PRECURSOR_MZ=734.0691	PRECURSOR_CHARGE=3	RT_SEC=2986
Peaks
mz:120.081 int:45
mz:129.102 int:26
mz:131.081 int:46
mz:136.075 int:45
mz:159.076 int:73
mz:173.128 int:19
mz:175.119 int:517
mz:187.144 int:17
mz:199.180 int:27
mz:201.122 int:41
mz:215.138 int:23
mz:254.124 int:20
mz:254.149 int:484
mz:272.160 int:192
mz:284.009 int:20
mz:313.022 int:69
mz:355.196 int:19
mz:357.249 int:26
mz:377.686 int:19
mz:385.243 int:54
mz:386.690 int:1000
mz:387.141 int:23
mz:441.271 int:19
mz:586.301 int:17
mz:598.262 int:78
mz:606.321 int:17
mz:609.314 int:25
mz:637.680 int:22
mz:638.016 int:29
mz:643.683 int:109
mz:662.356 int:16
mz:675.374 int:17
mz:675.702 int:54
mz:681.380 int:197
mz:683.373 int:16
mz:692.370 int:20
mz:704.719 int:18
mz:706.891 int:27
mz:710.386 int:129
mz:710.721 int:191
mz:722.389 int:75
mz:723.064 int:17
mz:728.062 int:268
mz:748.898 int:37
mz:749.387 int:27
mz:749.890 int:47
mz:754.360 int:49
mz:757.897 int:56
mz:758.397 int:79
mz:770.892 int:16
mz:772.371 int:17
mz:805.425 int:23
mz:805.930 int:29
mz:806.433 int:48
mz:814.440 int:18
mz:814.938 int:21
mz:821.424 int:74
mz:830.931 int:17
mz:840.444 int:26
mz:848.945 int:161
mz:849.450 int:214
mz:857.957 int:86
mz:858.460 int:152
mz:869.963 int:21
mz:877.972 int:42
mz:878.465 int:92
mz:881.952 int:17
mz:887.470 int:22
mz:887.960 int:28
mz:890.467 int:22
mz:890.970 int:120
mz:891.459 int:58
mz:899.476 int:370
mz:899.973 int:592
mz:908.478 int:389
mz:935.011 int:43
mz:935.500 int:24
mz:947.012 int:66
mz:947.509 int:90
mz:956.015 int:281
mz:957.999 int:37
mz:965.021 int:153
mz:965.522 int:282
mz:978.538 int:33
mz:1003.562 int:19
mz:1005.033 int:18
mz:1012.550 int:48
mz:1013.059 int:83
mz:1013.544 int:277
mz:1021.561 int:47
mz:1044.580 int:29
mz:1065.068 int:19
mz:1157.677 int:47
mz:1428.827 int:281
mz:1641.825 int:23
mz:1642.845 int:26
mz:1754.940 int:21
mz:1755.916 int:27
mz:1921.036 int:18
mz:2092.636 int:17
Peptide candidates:
- ASLLTSLMLVKRDYRYDR, 0.99
Chemical formula: C97H162N28O28S
Error: +0.9 ppm
Explained intensity: 81%
From protein: Radial spoke head protein 9 homolog (RSPH9, Q9H1X1)
Measured neutral mass: 2199.185 Da
Interpreted peaks: 131.081 is a2 | 136.075 is imm(Y) | 159.076 is b2 | 173.128 is internal SL-CO | 175.119 is y1 | 187.144 is internal LT-CO | 201.122 is internal SL | 215.138 is internal LT | 254.149 is b3-H2O | 272.160 is b3 | 357.249 is a4 | 377.686 is y5-H2O(2+) | 385.243 is b4 | 386.690 is y5(2+) | 586.301 is y8(2+) | 598.262 is internal DYRY | 609.314 is y4 | 643.683 is y15(3+) | 681.380 is y16(3+) | 683.373 is y10-H2O(2+) | 692.370 is y10(2+) | 710.386 is y17(3+) | 710.721 is y17(3+) M+1 | 728.062 is prec-H2O(3+) | 748.898 is y11-H2O(2+) | 749.387 is y11-NH3(2+) | 749.890 is y11-NH3(2+) M+1 | 754.360 is y5-H2O | 757.897 is y11(2+) | 758.397 is y11(2+) M+1 | 772.371 is y5 | 805.425 is y12-H2O(2+) | 805.930 is y12-NH3(2+) | 806.433 is y12-NH3(2+) M+1 | 814.440 is y12(2+) | 814.938 is y12(2+) M+1 | 848.945 is y13-H2O(2+) | 849.450 is y13-NH3(2+) | 857.957 is y13(2+) | 858.460 is y13(2+) M+1 | 899.476 is y14-H2O(2+) | 899.973 is y14-NH3(2+) | 908.478 is y14(2+) | 947.012 is b16-H2O(2+) | 947.509 is b16-NH3(2+) | 965.021 is y15(2+) | 965.522 is y15(2+) M+1 | 1005.033 is b17-NH3(2+) | 1012.550 is y16-H2O(2+) | 1013.059 is y16-NH3(2+) | 1013.544 is b17(2+) | 1021.561 is y16(2+) | 1065.068 is y17(2+) | 1428.827 is b13

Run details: Derived from Homo sapiens. The digestion used trypsin. For these spectra the fragmentation method was HCD.